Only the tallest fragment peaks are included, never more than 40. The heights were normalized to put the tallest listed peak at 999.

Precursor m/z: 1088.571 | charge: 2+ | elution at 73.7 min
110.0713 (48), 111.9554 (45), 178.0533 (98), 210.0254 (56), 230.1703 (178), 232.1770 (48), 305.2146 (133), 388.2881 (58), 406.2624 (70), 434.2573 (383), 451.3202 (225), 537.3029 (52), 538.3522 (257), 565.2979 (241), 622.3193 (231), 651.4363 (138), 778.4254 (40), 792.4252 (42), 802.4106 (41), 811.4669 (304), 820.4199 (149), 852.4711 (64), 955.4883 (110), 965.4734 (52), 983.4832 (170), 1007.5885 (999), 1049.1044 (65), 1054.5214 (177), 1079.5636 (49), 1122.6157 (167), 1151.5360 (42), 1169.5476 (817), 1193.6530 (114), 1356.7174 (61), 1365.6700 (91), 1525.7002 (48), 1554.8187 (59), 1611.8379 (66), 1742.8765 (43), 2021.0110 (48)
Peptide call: [TMTpro]-EMGPTYADPVC[Carbamidomethyl]LSK[TMTpro]
Confidence: firm
Mods: a TMTpro tag on the N-terminus, carbamidomethylation on C11 and a TMTpro tag on K14
Calculated mass: 2175.1201 Da
Matched intensity: 88%
Cleavages seen: 11 of 13
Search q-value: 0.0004
Species: Mus musculus
Identified fragments:
305.21 → tag ion
406.26 → a1
434.26 → b1
451.32 → y1
537.30 → a2
538.35 → y2
565.30 → b2
622.32 → b3
651.44 → y3
792.43 → a5
802.41 → b5-18
811.47 → y4
820.42 → b5
955.49 → a6
965.47 → b6-18
983.48 → b6
1007.59 → y6
1054.52 → b7
1079.56 → precursor-18^2
1122.62 → y7
1151.54 → b8-18
1169.55 → b8
1193.65 → y8
1356.72 → y9
1365.67 → b10
1525.70 → b11
1554.82 → y11
1611.84 → y12
1742.88 → y13

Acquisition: The study's record names Acyrthosiphon pisum and Mus musculus. The study introduces SDC-ACE, an enrichment method for S-palmitoylated peptides based on their co-precipitation with sodium deoxycholate under acidic conditions. It is applied to mouse brain, to six mouse tissues compared by TMTpro labelling, and to brains of diabetic db/db mice versus wild type. Conditions of this sample: material: tissue membrane protein fraction (pooled TMT mix of six tissues); tmt channels: kidney, heart, brain, liver, brown adipose tissue, white adipose tissue (2 replicates each), tissue mixture; extract: SDC-ACE enriched de-palmitoylated peptides; method: TMTpro labelling, high pH RP fractionation, Orbitrap Exploris 480, HCD; fraction: high pH fraction 04. For digestion, trypsin was used. How were the ions fragmented? By HCD.